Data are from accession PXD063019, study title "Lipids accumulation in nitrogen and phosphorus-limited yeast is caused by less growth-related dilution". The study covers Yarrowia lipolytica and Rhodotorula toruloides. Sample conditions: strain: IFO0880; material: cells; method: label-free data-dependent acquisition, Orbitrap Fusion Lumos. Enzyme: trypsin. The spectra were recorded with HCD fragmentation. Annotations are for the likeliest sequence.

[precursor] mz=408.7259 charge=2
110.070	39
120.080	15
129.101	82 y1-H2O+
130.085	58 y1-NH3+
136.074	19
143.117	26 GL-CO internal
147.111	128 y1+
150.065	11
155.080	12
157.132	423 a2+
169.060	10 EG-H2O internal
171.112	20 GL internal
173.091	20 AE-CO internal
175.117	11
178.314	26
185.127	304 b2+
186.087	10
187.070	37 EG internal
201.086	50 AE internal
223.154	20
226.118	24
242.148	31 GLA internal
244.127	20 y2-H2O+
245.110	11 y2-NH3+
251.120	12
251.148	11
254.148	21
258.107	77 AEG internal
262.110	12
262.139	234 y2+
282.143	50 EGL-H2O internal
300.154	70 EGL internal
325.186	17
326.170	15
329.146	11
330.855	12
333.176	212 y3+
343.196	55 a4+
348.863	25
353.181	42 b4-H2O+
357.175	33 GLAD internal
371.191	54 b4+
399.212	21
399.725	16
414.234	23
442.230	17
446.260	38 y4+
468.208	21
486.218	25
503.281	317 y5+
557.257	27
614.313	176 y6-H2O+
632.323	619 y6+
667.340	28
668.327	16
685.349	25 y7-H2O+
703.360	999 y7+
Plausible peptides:
  IAEGLADK (confident, 99%)
PTMs: none
Explained intensity: 89%
Bond coverage: 7 of 7
Cleavage: one end was not made by the enzyme
Order not fixed by the main ion series: none